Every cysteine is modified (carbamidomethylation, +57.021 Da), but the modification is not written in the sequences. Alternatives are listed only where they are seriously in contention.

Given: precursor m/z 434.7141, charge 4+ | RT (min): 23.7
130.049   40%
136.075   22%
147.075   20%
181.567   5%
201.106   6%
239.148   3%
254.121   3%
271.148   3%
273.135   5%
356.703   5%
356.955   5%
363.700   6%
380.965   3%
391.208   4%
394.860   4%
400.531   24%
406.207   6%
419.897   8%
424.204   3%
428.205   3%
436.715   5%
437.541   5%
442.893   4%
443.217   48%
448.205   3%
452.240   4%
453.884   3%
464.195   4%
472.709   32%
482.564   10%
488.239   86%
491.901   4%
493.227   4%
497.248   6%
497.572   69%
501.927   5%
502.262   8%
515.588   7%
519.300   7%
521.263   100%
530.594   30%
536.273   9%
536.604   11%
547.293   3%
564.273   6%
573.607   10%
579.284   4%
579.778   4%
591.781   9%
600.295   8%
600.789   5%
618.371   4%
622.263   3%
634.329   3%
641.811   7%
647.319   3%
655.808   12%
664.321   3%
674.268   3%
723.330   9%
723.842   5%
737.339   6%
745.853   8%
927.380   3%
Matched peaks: {"y1-17": 130.049, "Imm-Y": 136.075, "y1": 147.075, "b2-17": 254.121, "b2": 271.148, "b9^3": 400.531, "y12^4": 406.207, "b10^3": 443.217, "b7-17^2": 464.195, "b7^2": 472.709, "b11^3": 497.572, "b12^3": 530.594, "precursor^3": 579.284, "b9-17^2": 591.781, "b9^2": 600.295, "b10-17^2": 655.808, "b10^2": 664.321, "b11-17^2": 737.339, "b11^2": 745.853, "b7-17": 927.380}
Call: NRCQNRDVRQYVQ (high)
Molecular formula: C69H114N28O23S
Calculated monoisotopic mass: 1734.8332 Da
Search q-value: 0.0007
Organism: Homo sapiens
Observed mass: 1734.827 Da

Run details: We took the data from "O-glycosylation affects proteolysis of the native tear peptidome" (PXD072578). The sample is from Homo sapiens. Enzyme: none (no digestion step). Fragmentation: HCD; instrument: Orbitrap Eclipse.